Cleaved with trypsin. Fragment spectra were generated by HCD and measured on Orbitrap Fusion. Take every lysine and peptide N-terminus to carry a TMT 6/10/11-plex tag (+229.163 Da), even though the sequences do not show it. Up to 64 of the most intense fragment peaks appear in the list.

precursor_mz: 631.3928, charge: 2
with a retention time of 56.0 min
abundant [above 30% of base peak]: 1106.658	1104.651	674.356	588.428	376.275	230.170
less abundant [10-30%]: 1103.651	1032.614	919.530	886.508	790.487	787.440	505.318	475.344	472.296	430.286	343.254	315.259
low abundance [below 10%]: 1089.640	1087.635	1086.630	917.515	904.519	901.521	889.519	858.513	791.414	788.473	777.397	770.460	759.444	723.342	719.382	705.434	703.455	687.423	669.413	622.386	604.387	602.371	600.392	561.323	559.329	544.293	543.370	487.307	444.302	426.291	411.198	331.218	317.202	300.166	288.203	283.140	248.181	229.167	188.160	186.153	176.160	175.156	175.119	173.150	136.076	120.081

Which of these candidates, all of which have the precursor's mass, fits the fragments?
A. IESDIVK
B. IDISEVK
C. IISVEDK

A, sequence IESDIVK.

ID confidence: 98%
Peak identities: 376.275 is y1, 475.344 is y2, 588.428 is y3, 703.455 is y4, 790.487 is y5, 919.530 is y6, 343.254 is b1, 472.296 is b2, 559.329 is b3, 674.356 is b4, 787.440 is b5, 886.508 is b6, 901.521 is y6-H2O, 315.259 is a1, 444.302 is a2, 759.444 is a5, 858.513 is a6, 622.386 is precursor-H2O(2+), 230.170 is intact tag